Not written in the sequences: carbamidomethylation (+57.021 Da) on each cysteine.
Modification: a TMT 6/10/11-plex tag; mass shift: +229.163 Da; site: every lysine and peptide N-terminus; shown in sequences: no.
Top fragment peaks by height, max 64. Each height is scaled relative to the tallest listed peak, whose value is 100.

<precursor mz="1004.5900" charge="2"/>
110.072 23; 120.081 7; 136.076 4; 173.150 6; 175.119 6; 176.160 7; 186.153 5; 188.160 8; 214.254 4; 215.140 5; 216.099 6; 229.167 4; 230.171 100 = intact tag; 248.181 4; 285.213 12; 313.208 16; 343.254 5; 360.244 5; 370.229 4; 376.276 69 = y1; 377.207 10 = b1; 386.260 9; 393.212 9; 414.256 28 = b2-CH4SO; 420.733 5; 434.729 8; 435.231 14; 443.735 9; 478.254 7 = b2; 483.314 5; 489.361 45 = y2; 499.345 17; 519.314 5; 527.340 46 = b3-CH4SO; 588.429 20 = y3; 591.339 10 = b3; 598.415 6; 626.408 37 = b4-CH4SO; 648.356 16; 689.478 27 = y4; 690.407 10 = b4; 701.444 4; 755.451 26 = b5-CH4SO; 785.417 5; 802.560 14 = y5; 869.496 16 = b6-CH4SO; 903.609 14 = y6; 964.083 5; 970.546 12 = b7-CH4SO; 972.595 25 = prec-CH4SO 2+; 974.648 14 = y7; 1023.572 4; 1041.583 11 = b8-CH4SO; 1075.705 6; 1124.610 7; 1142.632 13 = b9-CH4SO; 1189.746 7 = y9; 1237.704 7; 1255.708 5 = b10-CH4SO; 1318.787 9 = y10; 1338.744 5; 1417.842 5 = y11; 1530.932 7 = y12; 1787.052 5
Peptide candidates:
1. M[+15.9949]TLVENTATLTVLK, 0.90
Modified residues: oxidation on M1
Molecular formula: C83[13C]8H160N18[15N]2O27S
Error: -1.8 ppm
Explained intensity: 67%
Protein match: Titin (Ttn, A2ASS6)
Species: Mus musculus
Order not fixed by the main ion series: N6-T7

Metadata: The sample is from Mus musculus. The peptides come from proteins digested with trypsin. The data come from Q Exactive HF.